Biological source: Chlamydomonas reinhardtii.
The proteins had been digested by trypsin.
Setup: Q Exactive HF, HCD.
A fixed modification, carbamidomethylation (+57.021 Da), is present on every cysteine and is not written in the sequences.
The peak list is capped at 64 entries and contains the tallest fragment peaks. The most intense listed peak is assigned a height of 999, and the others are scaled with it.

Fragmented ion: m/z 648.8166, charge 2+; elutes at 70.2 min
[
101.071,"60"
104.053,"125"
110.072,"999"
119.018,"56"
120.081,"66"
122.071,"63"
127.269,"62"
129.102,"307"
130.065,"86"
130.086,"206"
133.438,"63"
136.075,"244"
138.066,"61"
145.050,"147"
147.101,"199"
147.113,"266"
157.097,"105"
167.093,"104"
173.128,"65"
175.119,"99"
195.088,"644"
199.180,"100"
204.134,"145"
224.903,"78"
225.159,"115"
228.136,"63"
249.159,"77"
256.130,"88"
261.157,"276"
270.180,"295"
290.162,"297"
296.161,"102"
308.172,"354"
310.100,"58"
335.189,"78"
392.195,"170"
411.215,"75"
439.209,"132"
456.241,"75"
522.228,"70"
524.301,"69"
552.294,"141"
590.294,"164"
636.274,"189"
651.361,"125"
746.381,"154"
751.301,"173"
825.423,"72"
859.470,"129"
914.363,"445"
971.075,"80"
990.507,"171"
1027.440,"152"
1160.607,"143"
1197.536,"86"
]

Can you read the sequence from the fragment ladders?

The precursor appears at m/z 648.8166 with charge 2+; its neutral mass is 1295.619 Da.

For the y series, read from the C-terminus and start from water plus a proton (19.018):
y1 175.119: +156.101 = R
y? 522.228: +347.109 = an open gap
y? 636.274: +114.046 = N
y? 751.301: +115.027 = D
y? 914.363: +163.062 = Y
y? 1027.440: +113.077 = L/I
y? 1197.536: +170.096 = perhaps A + V, or G + L/I (order unknown)
Spacing between the final y ion and MH+: 99.09 = V

b ladder from the N-terminus, baseline proton = 1.007:
b? 157.097: +156.090 = perhaps R, or G + V (order unknown)
b? 270.180: +113.083 = L/I

Across the two ladders, b 157.097 to the complement of y 1197.536: 57.00 = G

Result: VGLLYDN<347.109>R, incomplete where a mass is shown. Any L could be I.

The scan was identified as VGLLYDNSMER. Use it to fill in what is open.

Gap 347.109 -> SME (347.115)
The whole peptide comes to 1295.618 Da, against 1295.619 measured.

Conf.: 0.99
Peak labels:
mz,ion
104.053,immonium M
129.102,a2
136.075,immonium Y
157.097,b2
175.119,y1
270.180,b3
522.228,y4
636.274,y5
751.301,y6
914.363,y7
1027.440,y8
1197.536,y10
Apparently also in the isolation window: HGLMLVGPTMGGK, 2+, precursor 649.34. Ions: y1 147.113, b2 195.088, y2 204.134, y3 261.157, b3 308.172, y4 392.195, b4 439.209, b5 552.294, y6 590.294, b6 651.361, y8 746.381, y9 859.470, y10 990.507, y12 1160.607